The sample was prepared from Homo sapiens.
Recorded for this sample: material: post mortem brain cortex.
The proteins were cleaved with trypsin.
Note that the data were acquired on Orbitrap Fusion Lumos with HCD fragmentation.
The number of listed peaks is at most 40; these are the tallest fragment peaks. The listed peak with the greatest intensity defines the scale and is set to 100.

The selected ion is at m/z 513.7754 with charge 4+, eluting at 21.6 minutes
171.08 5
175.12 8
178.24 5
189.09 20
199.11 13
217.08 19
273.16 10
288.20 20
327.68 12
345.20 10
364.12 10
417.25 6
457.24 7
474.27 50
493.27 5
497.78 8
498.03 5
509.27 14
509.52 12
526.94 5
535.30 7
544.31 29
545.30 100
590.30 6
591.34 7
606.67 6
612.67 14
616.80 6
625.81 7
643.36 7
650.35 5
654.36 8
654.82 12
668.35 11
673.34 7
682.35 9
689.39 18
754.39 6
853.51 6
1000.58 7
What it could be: not identified
Neutral mass: 2051.072 Da